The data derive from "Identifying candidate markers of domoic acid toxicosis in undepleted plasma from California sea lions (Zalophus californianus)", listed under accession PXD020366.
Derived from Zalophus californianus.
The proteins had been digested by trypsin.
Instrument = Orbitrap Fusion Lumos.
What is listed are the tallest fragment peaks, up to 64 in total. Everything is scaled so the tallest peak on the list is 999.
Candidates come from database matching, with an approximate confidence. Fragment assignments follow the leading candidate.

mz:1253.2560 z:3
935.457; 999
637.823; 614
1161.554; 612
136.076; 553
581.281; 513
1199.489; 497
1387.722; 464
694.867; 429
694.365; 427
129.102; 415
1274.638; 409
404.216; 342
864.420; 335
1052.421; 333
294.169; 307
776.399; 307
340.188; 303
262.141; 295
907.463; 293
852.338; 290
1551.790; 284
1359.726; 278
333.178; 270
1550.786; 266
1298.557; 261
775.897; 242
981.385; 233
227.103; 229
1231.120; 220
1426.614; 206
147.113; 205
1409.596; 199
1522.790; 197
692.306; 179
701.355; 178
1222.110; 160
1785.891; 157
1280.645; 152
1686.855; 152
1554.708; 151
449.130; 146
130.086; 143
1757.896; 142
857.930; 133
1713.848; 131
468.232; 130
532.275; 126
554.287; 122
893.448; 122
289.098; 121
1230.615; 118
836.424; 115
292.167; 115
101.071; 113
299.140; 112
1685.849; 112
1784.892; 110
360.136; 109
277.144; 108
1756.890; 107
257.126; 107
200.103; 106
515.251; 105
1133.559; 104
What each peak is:
m/z 101.071: Q immonium
m/z 129.102: y1-H2O
m/z 130.086: y1-NH3
m/z 136.076: Y immonium
m/z 147.113: y1
m/z 200.103: int(AQ)
m/z 227.103: int(PE)
m/z 257.126: int(QQ)
m/z 262.141: y2
m/z 277.144: b2-NH3
m/z 289.098: int(C[+57.0215]Q)
m/z 292.167: int(YK)
m/z 294.169: b2
m/z 333.178: y3
m/z 340.188: int(PEL)
m/z 360.136: int(C[+57.0215]QA)
m/z 404.216: y4
m/z 449.130: int(C[+57.0215]C[+57.0215]Q)
m/z 468.232: b7++
m/z 515.251: y5-NH3
m/z 532.275: y5
m/z 554.287: b4
m/z 581.281: b9++
m/z 637.823: b10++
m/z 692.306: y6
m/z 694.365: b11++
m/z 694.867: b11++ isotope
m/z 701.355: b5
m/z 775.897: b12++
m/z 776.399: b12++ isotope
m/z 836.424: a6
m/z 852.338: y7
m/z 864.420: b6
m/z 907.463: a7
m/z 935.457: b7
m/z 981.385: y8
m/z 1052.421: y9
m/z 1133.559: a9
m/z 1161.554: b9
m/z 1199.489: y10
m/z 1222.110: b19-NH3++
m/z 1230.615: b19++
m/z 1231.120: b19++ isotope
m/z 1274.638: b10
m/z 1298.557: y11
m/z 1359.726: a11
m/z 1387.722: b11
m/z 1409.596: y12-NH3
m/z 1426.614: y12
m/z 1522.790: a12
m/z 1550.786: b12
m/z 1551.790: b12 isotope
m/z 1554.708: y13
m/z 1685.849: a13
m/z 1686.855: a13 isotope
m/z 1713.848: b13
m/z 1756.890: a14
m/z 1757.896: a14 isotope
m/z 1784.892: b14
m/z 1785.891: b14 isotope
What it could be:
1. RHPYFYAPELLYYAQQYKQVFAEC[+57.0215]C[+57.0215]QAADK (very high)
PTMs: carbamidomethylation on C24 and carbamidomethylation on C25; Theoretical neutral mass: 3756.7494 Da; Precursor error: -0.8 ppm; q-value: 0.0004; Taxon: Zalophus californianus; Precursor neutral mass: 3756.746 Da